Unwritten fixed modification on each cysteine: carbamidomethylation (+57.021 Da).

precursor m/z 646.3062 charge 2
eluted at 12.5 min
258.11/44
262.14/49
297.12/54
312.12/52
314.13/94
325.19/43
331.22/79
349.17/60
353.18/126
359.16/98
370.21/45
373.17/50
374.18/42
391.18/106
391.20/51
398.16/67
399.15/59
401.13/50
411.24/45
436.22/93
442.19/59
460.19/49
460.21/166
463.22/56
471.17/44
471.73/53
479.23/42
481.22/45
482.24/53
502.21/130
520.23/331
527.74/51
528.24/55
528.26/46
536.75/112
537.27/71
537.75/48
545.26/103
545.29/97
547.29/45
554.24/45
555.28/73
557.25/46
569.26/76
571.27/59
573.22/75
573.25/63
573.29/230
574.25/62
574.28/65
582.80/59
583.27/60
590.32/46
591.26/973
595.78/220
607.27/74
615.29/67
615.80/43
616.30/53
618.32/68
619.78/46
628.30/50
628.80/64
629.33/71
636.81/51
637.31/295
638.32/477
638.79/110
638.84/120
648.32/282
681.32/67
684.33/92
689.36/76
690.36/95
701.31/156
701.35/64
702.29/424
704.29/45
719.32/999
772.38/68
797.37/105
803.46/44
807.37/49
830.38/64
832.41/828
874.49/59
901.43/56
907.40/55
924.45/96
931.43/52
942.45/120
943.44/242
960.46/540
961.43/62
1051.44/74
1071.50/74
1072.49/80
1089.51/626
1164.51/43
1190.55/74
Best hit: TTEQLQAEEDK (prob. 99%)
Chemical formula: C52H86N14O24; Calculated mass: 1290.5939 Da; Error: +3.0 ppm; Explained intensity: 63%; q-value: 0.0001; Precursor neutral mass: 1290.598 Da; Residues whose order the peaks leave open: D10-K11
Annotated peaks: 262.14 -> y2; 391.18 -> y3; 520.23 -> y4; 591.26 -> y5; 719.32 -> y6; 832.41 -> y7; 960.46 -> y8; 1089.51 -> y9; 545.26 -> y9^2; 1190.55 -> y10; 595.78 -> y10^2; 460.21 -> b4; 573.29 -> b5; 701.35 -> b6; 772.38 -> b7; 901.43 -> b8; 373.17 -> y3-18; 502.21 -> y4-18; 573.25 -> y5-18; 701.31 -> y6-18; 702.29 -> y6-17; 942.45 -> y8-18; 943.44 -> y8-17; 471.73 -> y8-18^2; 1071.50 -> y9-18; 1072.49 -> y9-17; 536.75 -> y9-17^2; 314.13 -> b3-18; 442.19 -> b4-18; 555.28 -> b5-18; 684.33 -> b6-17; 545.29 -> a5; 637.31 -> precursor-18^2; 258.11 -> int(EQ); 359.16 -> int(TEQ); 370.21 -> int(QLQ)

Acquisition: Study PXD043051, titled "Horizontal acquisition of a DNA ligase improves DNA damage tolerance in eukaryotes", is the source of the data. The sample was sourced from Adineta vaga. The sample: material: whole animal soluble protein extract. Protease for the digest: trypsin. The spectra were recorded on timsTOF Pro.